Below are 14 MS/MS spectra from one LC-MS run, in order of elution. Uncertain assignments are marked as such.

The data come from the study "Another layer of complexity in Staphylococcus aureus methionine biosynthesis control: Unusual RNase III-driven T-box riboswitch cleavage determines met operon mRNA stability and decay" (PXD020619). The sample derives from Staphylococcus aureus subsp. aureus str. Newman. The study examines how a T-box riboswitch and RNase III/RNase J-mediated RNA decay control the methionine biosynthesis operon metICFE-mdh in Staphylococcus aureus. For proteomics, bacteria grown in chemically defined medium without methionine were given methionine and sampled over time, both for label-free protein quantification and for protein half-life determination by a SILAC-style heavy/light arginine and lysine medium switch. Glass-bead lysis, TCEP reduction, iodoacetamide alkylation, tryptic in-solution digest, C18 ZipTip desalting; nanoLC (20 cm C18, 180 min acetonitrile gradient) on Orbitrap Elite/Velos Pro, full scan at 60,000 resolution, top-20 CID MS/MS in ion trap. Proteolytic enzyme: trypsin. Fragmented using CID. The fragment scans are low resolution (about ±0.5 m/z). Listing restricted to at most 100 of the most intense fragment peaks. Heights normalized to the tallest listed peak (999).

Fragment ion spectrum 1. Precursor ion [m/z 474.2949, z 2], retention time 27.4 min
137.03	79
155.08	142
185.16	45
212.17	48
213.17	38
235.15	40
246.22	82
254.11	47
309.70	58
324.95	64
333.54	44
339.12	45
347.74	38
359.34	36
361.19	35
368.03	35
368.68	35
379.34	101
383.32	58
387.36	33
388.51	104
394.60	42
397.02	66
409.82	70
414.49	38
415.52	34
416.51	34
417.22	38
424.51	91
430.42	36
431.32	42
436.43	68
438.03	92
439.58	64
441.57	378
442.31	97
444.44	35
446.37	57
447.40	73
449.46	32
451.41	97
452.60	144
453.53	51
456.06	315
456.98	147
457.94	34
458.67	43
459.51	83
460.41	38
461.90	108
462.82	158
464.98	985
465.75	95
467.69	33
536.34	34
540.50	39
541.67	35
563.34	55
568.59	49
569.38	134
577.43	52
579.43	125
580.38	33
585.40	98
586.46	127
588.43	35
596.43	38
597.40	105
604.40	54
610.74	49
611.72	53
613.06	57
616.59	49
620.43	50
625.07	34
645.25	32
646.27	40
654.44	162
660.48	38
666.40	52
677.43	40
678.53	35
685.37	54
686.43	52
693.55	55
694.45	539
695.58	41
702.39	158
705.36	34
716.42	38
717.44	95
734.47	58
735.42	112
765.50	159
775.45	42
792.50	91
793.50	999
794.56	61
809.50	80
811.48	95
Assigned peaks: 155.08 y1, 185.16 a2, 379.34 b3, 464.98 prec-H2O++, 563.34 b5, 569.38 y5, 677.43 b6-NH3, 694.45 b6, 695.58 b6 13C, 717.44 y6-H2O, 735.42 y6, 765.50 a7, 775.45 b7-H2O, 793.50 b7, 794.56 b7 13C
Peptide: VLR[+10.0083]PSMVK[+8.0142] (confidence 99%)
Modifications: a heavy SILAC label on R3 and a heavy SILAC label on K8
Formula: C29[13C]12H76N6[15N]6O10S
Share of listed intensity explained: 38%
Taxon: Staphylococcus aureus
Observed mass: 946.575 Da
Residues whose order the peaks leave open: V1-L2, P4-S5

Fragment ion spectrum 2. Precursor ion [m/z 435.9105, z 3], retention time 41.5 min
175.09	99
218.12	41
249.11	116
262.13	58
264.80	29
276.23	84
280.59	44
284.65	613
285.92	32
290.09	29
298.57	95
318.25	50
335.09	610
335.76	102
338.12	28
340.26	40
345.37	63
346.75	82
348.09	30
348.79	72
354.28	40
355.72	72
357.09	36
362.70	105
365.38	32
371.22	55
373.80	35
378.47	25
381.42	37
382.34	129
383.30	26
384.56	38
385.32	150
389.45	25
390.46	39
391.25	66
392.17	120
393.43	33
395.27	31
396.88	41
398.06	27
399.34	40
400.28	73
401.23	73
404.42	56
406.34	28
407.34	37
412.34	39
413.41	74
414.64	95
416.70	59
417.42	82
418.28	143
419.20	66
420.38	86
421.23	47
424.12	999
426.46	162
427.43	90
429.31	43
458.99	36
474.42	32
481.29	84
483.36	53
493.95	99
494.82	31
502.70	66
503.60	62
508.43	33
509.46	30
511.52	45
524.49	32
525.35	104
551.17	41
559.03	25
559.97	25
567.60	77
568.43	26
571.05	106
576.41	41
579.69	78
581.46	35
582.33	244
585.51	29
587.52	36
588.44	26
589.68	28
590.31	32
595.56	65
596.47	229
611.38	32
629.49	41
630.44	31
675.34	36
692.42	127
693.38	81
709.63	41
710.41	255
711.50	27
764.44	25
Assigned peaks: 298.57 b5++, 318.25 y2, 346.75 y5-H2O++, 362.70 b6++, 382.34 y6-H2O++, 412.34 b3, 481.29 y3, 525.35 b4, 571.05 y9-H2O++, 582.33 y4, 596.47 b5, 692.42 y5-H2O, 710.41 y5, 711.50 y5 13C
Peptide: FK[+8.0142]QIAQTYYK[+8.0142] (confidence 99%)
Modifications: a heavy SILAC label on K2 and a heavy SILAC label on K10
Formula: C50[13C]12H92N10[15N]4O16
Share of listed intensity explained: 20%
Taxon: Staphylococcus aureus
Observed mass: 1304.710 Da
Residues whose order the peaks leave open: F1-Q3, Y9-K10

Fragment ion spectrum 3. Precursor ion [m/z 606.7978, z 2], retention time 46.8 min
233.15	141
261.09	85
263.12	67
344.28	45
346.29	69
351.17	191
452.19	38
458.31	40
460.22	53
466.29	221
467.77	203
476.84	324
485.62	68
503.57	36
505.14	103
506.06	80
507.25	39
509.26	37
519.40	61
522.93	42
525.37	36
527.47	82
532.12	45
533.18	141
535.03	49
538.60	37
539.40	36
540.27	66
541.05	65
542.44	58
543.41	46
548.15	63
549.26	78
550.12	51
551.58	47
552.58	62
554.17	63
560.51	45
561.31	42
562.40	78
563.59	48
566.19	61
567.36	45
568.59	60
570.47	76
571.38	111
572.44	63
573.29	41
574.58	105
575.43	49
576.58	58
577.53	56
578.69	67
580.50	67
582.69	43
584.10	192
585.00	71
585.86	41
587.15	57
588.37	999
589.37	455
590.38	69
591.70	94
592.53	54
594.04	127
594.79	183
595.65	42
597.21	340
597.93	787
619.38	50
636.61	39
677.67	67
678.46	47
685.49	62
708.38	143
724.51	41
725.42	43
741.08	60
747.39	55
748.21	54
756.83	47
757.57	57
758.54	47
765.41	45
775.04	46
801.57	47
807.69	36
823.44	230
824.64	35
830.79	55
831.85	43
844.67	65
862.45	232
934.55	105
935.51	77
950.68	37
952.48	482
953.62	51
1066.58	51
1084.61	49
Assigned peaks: 233.15 a2, 261.09 b2, 351.17 y3, 466.29 y4, 467.77 y8-H2O++, 476.84 y8++, 505.14 b4, 597.93 prec-H2O++, 619.38 b5, 708.38 y6, 747.39 b6, 823.44 y7, 862.45 b7, 952.48 y8, 953.62 y8 13C, 1066.58 b9
Peptide: FIEDNKN[+0.9840]GFK (confidence 99%)
Modifications: deamidation on N7
Formula: C55H81N13O18
Share of listed intensity explained: 33%
Taxon: Staphylococcus aureus
Observed mass: 1211.581 Da
Residues whose order the peaks leave open: F1-I2, G8-F9

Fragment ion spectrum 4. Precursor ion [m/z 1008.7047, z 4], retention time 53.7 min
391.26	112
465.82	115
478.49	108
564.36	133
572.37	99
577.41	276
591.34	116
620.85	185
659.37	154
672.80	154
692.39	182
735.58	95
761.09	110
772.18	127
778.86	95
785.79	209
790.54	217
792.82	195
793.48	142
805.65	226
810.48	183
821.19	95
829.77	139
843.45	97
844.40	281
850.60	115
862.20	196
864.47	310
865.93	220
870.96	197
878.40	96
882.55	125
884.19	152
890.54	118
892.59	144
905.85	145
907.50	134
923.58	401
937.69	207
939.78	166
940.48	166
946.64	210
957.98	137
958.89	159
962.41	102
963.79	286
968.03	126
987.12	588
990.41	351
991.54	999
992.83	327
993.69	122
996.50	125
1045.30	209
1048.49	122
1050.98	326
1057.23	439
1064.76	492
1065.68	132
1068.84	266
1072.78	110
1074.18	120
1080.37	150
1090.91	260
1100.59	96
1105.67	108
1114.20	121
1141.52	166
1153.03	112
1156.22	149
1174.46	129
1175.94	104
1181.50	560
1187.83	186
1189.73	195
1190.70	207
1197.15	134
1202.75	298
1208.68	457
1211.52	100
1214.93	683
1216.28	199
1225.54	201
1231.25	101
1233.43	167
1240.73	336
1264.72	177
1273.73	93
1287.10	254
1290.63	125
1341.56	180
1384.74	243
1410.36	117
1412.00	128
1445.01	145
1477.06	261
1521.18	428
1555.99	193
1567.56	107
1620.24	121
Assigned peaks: 391.26 y3, 577.41 y5, 692.39 y6, 793.48 y7, 843.45 b18++, 864.47 y8, 923.58 b28+++, 991.54 b11-H2O, 992.83 y9, 993.69 y9 13C, 1057.23 b32+++, 1174.46 y22++, 1214.93 b37+++, 1225.54 b13, 1240.73 b25++, 1264.72 y12, 1384.74 b28++, 1620.24 b33++
Peptide: KSGSTGFGTSVN[+0.9840]TSSNATSKDESFTSNSSNAQATDSVSER (confidence 55%) or KSGSTGFGTSVNTSSN[+0.9840]ATSKDESFTSNSSNAQATDSVSER (confidence 25%) or another sequence or form (confidence 20%)
Observed mass: 4030.790 Da

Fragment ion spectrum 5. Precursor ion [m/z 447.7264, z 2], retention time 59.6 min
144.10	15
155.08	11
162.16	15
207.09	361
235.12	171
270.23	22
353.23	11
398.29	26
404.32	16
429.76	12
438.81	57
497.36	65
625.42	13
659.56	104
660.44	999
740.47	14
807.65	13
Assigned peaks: 207.09 a2, 235.12 b2, 270.23 y2, 398.29 b3, 438.81 prec-H2O++, 497.36 y4, 625.42 b5, 660.44 y5, 740.47 b6
Peptide: SFYNLDK[+8.0142] (confidence 99%)
Modifications: a heavy SILAC label on K7
Formula: C35[13C]6H59N7[15N]2O13
Share of listed intensity explained: 90%
Taxon: Staphylococcus aureus
Observed mass: 893.438 Da
Residues whose order the peaks leave open: S1-F2, N4-L5

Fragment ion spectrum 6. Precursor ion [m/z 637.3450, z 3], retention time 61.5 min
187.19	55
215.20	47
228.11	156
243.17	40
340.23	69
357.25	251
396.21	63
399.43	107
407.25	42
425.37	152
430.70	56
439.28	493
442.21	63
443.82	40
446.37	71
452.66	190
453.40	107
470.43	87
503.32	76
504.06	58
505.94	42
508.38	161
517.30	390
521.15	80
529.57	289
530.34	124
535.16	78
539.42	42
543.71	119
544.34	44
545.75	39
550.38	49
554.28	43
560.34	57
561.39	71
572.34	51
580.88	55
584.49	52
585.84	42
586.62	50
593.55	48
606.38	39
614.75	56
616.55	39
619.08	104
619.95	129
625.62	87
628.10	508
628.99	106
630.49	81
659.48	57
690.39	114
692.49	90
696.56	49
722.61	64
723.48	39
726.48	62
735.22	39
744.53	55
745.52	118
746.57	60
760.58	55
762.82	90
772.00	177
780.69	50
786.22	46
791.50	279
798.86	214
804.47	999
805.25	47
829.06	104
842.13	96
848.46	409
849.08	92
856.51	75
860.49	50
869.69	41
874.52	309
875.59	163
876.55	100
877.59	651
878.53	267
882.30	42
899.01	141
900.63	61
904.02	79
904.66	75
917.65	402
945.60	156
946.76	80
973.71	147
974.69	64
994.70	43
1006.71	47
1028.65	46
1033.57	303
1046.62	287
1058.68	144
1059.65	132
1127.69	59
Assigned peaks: 439.28 y8++, 504.06 y9++, 508.38 b10-H2O++, 517.30 b10++, 560.34 y10++, 692.49 b7, 722.61 b14++, 772.00 b15++, 791.50 b8, 829.06 b16++, 877.59 y8, 904.66 b9, 1006.71 y9, 1033.57 b10
Peptide: HIGTPGEVLEPGQQVNVK[+8.0142] (confidence 98%)
Modifications: a heavy SILAC label on K18
Formula: C77[13C]6H136N22[15N]2O27
Share of listed intensity explained: 23%
Taxon: Staphylococcus aureus
Observed mass: 1909.013 Da
Residues whose order the peaks leave open: H1-E7, P11-Q14, V17-K18

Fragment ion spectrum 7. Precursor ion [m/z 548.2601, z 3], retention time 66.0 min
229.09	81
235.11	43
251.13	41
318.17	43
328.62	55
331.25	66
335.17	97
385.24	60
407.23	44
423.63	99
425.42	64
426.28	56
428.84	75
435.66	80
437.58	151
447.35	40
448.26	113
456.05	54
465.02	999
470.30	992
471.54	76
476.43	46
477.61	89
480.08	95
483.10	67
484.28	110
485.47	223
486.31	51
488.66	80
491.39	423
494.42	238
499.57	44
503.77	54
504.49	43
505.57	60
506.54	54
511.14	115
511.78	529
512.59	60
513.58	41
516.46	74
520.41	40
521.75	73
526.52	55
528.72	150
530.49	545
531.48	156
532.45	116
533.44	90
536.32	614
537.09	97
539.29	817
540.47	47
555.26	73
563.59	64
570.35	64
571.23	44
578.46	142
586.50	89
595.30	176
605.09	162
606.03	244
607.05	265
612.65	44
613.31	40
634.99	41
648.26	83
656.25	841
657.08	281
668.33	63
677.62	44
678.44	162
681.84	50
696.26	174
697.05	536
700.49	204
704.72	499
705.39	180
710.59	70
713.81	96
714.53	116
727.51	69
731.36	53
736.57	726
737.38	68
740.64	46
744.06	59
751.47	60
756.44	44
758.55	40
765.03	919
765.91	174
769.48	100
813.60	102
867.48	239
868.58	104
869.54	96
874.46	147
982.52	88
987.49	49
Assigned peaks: 385.24 y7++, 437.58 b7++, 484.28 y4, 494.42 b8++, 555.26 y5, 595.30 b5-H2O, 613.31 b5, 656.25 y6, 657.08 y6 13C, 700.49 b12-H2O++, 713.81 y12++, 769.48 y7, 874.46 b7, 987.49 b8
Peptide: DTDR[+10.0083]DNFLTAEEAK[+8.0142] (confidence 95%)
Modifications: a heavy SILAC label on R4 and a heavy SILAC label on K14
Formula: C55[13C]12H105N13[15N]6O28
Share of listed intensity explained: 15%
Taxon: Staphylococcus aureus
Observed mass: 1641.758 Da
Residues whose order the peaks leave open: D1-T2, D3-D5, N6-F7, E11-K14

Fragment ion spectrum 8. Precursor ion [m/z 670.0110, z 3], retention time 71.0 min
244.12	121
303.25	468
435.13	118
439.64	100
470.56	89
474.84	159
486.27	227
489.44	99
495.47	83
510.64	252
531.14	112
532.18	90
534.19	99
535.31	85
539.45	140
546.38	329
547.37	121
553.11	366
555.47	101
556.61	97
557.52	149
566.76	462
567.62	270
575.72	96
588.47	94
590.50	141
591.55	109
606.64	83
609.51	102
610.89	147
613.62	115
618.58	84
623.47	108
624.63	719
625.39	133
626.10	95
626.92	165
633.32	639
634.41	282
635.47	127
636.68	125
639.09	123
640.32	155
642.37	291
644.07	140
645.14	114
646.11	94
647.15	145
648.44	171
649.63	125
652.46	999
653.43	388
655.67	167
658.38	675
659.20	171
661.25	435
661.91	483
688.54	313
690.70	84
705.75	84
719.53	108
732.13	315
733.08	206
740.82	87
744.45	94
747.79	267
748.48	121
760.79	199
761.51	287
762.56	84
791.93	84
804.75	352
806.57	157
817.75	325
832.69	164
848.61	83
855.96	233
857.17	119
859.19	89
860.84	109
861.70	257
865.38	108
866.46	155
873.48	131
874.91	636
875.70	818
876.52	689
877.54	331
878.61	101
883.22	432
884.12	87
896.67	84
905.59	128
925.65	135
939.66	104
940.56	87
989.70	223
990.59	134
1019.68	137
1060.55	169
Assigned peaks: 474.84 b9++, 489.44 y5, 495.47 y10++, 510.64 b10++, 531.14 y11++, 546.38 y6, 547.37 y6 13C, 566.76 b11++ or y12++, 624.63 b12++, 633.32 y7, 634.41 y7 13C, 688.54 b13++, 732.13 b14++, 744.45 y8-NH3, 761.51 y8, 762.56 y8 13C, 817.75 y17++, 832.69 b17++, 874.91 y18++, 876.52 y9, 883.22 b18++, 1019.68 b10, 1060.55 y11
Peptide: MKN[+0.9840]GKGFIAALDQSGGSTPK (confidence 80%) or another sequence or form (confidence 20%)
Observed mass: 2007.011 Da

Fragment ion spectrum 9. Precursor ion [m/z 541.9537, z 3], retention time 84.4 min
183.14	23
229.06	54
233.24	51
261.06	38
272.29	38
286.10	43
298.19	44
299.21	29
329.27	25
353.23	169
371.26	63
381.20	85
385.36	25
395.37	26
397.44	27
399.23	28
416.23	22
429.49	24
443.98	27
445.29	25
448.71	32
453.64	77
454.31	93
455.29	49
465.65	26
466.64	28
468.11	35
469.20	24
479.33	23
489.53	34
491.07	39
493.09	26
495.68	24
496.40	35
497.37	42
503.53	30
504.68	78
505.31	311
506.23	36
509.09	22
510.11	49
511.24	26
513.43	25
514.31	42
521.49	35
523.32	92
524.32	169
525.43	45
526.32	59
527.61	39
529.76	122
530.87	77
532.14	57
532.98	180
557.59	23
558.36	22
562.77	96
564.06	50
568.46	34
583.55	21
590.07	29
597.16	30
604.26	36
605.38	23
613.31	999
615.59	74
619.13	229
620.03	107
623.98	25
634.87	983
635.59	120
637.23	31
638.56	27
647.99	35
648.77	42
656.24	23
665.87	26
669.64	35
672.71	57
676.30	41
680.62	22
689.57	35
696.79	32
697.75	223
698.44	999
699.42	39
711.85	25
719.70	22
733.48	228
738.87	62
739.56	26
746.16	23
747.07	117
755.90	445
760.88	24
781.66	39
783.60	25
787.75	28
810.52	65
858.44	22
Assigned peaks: 229.06 b2, 286.10 b3, 298.19 y2, 381.20 b4-H2O, 399.23 b4, 505.31 y8++ or b9++, 562.77 y9++, 613.31 y10++, 698.44 y12++, 747.07 y13-H2O++, 755.90 y13++
Peptide: IDGITDLR[+10.0083]DETSLR[+10.0083] (confidence 99%)
Modifications: a heavy SILAC label on R8 and a heavy SILAC label on R14
Formula: C54[13C]12H114N12[15N]8O26
Share of listed intensity explained: 37%
Observed mass: 1622.839 Da
Residues whose order the peaks leave open: D6-S12, L13-R14

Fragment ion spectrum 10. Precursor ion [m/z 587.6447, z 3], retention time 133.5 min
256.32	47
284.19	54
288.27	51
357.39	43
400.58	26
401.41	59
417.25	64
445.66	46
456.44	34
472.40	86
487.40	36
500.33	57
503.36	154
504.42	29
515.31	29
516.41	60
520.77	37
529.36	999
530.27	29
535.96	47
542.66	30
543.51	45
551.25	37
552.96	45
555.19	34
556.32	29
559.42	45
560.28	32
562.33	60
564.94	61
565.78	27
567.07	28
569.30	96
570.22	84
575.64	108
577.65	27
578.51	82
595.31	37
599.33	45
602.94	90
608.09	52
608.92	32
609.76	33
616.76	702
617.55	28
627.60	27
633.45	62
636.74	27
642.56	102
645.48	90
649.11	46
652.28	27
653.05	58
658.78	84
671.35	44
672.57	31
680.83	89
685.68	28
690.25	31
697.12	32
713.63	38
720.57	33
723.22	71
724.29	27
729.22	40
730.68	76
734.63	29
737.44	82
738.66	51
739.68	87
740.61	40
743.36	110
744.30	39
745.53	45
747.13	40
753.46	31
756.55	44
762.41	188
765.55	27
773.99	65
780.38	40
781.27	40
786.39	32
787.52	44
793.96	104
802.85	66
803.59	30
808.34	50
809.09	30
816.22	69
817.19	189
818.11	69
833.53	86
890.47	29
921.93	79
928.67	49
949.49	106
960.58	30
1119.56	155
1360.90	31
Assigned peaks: 284.19 b2, 288.27 y2, 401.41 y3, 472.40 y4, 500.33 y10++, 503.36 b9++, 529.36 y5, 530.27 y5 13C, 562.33 b4, 564.94 y11++, 616.76 b11++, 633.45 b5, 642.56 y6, 645.48 b12++, 680.83 b13++, 737.44 b14++, 739.68 y14++, 756.55 y7, 762.41 b6, 793.96 b15++, 833.53 b7, 890.47 b8, 928.67 y9, 1119.56 b10
Peptide: [+57.0215]-LLDYAEAGDNIGALLR (confidence 65%) or another sequence or form (confidence 35%)
Observed mass: 1759.912 Da

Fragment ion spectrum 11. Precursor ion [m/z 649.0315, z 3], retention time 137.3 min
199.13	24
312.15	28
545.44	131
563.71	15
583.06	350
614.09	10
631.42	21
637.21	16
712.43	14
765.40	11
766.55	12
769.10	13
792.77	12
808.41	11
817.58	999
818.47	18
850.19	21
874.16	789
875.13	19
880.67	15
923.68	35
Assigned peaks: 199.13 b2, 312.15 b3, 545.44 y14+++, 583.06 y15+++, 817.58 y14++, 874.16 y15++, 923.68 y16++
Peptide: VVLPLEGLIDMDK[+8.0142]EISR[+10.0083] (confidence 90%)
Modifications: a heavy SILAC label on K13 and a heavy SILAC label on R17
Formula: C73[13C]12H147N15[15N]6O27S
Share of listed intensity explained: 92%
Taxon: Staphylococcus aureus
Observed mass: 1944.073 Da
Residues whose order the peaks leave open: P4-R17

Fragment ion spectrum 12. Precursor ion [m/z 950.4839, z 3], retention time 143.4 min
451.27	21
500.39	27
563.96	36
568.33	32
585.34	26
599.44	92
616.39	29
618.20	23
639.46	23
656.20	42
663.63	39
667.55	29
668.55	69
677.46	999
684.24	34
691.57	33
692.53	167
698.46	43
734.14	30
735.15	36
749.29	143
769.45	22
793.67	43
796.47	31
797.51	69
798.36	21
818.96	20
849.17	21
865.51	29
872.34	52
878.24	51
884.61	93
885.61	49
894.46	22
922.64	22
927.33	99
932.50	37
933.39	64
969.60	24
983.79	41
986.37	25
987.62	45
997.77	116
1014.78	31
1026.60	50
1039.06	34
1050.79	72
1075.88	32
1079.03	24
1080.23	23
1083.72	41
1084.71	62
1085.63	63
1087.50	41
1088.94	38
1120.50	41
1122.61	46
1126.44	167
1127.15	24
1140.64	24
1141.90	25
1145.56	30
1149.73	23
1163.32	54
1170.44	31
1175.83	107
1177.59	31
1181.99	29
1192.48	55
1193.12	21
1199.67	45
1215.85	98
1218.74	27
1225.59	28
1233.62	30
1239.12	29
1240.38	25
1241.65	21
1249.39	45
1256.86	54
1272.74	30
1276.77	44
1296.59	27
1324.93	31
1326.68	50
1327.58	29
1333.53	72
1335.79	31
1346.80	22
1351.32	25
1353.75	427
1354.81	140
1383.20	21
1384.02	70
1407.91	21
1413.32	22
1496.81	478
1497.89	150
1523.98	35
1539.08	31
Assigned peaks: 500.39 y4, 599.44 y5, 677.46 y13++, 692.53 b12++, 698.46 y6, 749.29 b13++, 884.61 y8, 885.61 y8 13C, 927.33 b17++, 997.77 y9, 1084.71 y10, 1126.44 b21++, 1175.83 b22++, 1199.67 y11, 1256.86 y12, 1326.68 b11, 1327.58 b11 13C, 1353.75 y13, 1354.81 y13 13C, 1496.81 b13, 1497.89 b13 13C, 1523.98 y15
Peptide: ALQAWDIDHLYGIPGDSIDAVVDSLR[+10.0083] (confidence 99%)
Modifications: a heavy SILAC label on R26
Formula: C121[13C]6H195N29[15N]4O41
Share of listed intensity explained: 56%
Taxon: Staphylococcus aureus
Observed mass: 2848.430 Da
Residues whose order the peaks leave open: A1-Y11, D19-A20, D23-R26

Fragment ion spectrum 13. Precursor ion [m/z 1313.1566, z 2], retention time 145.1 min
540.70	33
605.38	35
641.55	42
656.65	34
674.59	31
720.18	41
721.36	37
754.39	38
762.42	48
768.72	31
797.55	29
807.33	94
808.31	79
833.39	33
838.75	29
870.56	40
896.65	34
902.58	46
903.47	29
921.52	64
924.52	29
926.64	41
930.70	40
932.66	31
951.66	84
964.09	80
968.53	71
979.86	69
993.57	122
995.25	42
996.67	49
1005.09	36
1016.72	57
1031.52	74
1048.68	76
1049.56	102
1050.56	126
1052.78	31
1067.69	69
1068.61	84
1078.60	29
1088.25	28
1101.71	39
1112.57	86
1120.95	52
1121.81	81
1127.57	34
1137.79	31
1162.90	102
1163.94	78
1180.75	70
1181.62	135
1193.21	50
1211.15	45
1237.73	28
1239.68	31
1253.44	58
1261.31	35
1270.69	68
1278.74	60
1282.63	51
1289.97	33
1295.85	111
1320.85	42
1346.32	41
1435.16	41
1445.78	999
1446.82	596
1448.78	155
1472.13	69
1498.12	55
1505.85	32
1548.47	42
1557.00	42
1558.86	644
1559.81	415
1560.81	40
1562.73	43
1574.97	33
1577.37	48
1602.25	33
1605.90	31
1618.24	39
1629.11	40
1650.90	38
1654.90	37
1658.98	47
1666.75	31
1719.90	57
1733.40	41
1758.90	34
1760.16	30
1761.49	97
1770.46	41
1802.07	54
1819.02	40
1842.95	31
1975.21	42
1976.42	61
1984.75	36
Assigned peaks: 807.33 y7, 951.66 b7-NH3, 968.53 b7, 993.57 y9, 1049.56 b8-H2O, 1050.56 b8-NH3, 1067.69 b8, 1180.75 b9, 1445.78 y13, 1446.82 y13 13C, 1558.86 y14, 1559.81 y14 13C, 1719.90 b14, 1758.90 y16, 1802.07 b15-NH3, 1819.02 b15, 1975.21 b17
Peptide: EIWQYFTVLPNIQSVGVMGDYR[+10.0083] (confidence 99%)
Modifications: a heavy SILAC label on R22
Formula: C115[13C]6H179N25[15N]4O34S
Share of listed intensity explained: 47%
Taxon: Staphylococcus aureus
Observed mass: 2624.299 Da
Residues whose order the peaks leave open: E1-F6, P10-Q13, G16-V17, M18-R22

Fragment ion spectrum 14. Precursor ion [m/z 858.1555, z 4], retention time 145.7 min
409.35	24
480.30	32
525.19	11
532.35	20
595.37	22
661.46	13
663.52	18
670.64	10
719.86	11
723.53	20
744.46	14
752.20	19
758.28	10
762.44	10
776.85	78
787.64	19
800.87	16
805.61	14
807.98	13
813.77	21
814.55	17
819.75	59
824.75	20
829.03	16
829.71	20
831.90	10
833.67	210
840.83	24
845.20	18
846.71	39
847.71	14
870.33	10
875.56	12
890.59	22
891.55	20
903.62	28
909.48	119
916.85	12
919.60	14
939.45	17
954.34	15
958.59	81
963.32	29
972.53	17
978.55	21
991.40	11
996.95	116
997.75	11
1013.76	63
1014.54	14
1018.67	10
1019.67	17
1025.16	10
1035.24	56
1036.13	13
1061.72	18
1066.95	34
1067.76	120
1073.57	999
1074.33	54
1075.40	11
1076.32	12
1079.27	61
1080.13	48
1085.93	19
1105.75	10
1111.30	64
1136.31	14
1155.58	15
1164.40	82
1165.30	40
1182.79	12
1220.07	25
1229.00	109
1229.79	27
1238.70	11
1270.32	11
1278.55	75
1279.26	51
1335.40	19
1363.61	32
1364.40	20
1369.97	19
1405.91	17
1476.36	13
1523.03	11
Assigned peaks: 409.35 y3, 480.30 y4, 595.37 y5, 776.85 y21+++, 890.59 y24+++, 909.48 y25+++, 958.59 y26+++, 963.32 y17++, 996.95 y27+++, 1035.24 y28+++, 1067.76 y9 or y29-NH3+++, 1073.57 y29+++, 1164.40 y21++ or y10-H2O, 1220.07 y22-H2O++, 1229.00 y22++, 1278.55 y23++, 1363.61 y25++
Peptide: VLNDDFGLVEGLMTTIHAYTGDQN[+0.9840]TQDAPHR (confidence 85%) or VLNDDFGLVEGLMTTIHAYTGDQNTQ[+0.9840]DAPHR (confidence 5%)
Modifications: deamidation on N24
Formula: C147H225N41O52S
Share of listed intensity explained: 56%
Observed mass: 3428.593 Da
Residues whose order the peaks leave open: V1-L2, G11-T14, T15-Q26, P29-R31